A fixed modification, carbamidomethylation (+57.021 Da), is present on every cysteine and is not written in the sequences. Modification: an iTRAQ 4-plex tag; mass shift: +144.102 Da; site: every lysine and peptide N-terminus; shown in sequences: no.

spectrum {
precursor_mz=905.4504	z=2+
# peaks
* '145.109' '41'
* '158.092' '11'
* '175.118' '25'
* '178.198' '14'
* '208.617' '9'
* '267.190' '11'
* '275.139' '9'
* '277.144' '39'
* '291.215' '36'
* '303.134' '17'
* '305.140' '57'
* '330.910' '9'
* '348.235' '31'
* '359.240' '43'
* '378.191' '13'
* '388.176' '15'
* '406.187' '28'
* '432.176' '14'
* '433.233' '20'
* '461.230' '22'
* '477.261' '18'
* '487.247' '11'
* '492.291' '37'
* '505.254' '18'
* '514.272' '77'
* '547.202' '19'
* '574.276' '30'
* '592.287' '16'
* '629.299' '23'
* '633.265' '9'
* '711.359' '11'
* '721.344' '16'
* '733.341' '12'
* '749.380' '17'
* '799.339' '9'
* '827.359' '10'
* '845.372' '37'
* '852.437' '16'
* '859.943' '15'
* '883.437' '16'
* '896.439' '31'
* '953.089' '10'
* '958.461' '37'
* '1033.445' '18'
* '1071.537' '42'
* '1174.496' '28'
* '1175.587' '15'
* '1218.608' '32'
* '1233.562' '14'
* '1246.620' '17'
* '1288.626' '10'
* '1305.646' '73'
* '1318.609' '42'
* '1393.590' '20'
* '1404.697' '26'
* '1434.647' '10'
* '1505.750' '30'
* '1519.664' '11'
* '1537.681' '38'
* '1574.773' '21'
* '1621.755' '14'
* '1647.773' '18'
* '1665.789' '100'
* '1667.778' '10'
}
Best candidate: CTVSFLLSEDGSGK with a sodium ion in place of a proton (+21.982 Da) (unlocalised)
How sure: good, 90%
Other candidates: none found
Identified fragments:
* 1305.646 = y11+
* 305.140 = b1+
* 1318.609 = b10+
* 1071.537 = y9+
* 145.109 = whole tag
* 277.144 = a1+
* 845.372 = y7+
* 492.291 = y4+
* 958.461 = y8+
* 291.215 = y1+
* 1218.608 = y10+
* 896.439 = precursor-H2O++
* 348.235 = y2+
* 574.276 = b4-H2O+
* 1505.750 = y13+
* 406.187 = b2+
* 1404.697 = y12+
* 629.299 = y5+
* 505.254 = b3+
* 477.261 = a3+
* 592.287 = b4+
* 852.437 = b6+
* 721.344 = b5-H2O+
* 388.176 = b2-H2O+
* 378.191 = a2+
* 1519.664 = b13+
* 487.247 = b3-H2O+
* 827.359 = y7-H2O+
* 1288.626 = y11-NH3+

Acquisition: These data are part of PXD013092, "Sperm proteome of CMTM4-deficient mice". Organism: Mus musculus. The proteins underwent trypsin digestion. Analysis was carried out on Q Exactive.